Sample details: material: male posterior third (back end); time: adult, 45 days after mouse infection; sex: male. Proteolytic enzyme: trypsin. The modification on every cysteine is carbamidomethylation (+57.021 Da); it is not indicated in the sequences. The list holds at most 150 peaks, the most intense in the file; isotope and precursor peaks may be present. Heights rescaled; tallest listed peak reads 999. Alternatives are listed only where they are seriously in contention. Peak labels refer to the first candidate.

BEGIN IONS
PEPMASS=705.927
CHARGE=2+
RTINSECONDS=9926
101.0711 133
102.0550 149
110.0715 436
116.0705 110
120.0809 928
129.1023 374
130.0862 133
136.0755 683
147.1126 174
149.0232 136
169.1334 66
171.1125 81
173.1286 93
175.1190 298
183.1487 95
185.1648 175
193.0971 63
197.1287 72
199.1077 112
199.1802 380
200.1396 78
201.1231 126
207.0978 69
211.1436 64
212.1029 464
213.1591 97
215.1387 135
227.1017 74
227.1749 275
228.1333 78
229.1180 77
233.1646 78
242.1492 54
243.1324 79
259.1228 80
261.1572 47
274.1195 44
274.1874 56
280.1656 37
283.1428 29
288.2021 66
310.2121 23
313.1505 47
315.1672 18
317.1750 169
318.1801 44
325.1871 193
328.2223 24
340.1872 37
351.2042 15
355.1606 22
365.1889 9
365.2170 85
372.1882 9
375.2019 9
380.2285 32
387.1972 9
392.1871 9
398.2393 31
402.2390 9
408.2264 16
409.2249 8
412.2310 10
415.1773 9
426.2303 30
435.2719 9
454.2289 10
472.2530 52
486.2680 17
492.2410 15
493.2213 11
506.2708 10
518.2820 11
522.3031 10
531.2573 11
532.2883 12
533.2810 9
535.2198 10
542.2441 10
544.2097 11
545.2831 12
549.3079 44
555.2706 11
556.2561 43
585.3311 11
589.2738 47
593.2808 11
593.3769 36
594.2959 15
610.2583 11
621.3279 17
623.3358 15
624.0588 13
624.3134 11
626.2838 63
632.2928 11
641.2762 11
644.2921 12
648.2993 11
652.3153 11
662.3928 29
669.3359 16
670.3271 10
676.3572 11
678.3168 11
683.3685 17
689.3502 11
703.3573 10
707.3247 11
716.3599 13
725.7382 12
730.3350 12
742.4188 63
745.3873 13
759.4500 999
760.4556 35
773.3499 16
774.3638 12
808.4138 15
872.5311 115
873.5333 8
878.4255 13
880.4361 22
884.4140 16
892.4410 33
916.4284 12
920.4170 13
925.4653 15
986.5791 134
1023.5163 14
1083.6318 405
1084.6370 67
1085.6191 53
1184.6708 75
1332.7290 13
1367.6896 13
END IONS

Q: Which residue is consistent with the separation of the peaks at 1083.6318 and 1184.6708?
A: Observed 101.0390, residue mass 101.0477, matched to threonine (T).

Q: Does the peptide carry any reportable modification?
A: None to report.

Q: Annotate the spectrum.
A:
y1	175.1190
y2	288.2021
y3	435.2719
y4	549.3079
y5	662.3928
y6	759.4500
y6^2	380.2285
y7	872.5311
y8	986.5791
y9	1083.6318
y10	1184.6708
b2	227.1749
b3	328.2223
y4-17	532.2883
y6-17	742.4188
b3-18	310.2121
a2	199.1802
int(TPN)	313.1505
int(PNI)	325.1871
int(LNF)	375.2019
int(LTPN)	426.2303
int(PLNF)	472.2530
imm(F)	120.0809
y6 13C	760.4556
y7 13C	873.5333
y9 13C	1084.6370

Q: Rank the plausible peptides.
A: LLTPNIPLNFLR
Conf.: 99%

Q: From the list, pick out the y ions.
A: y1, y2, y3, y4, y5, y6, y7, y8, y9 and y10.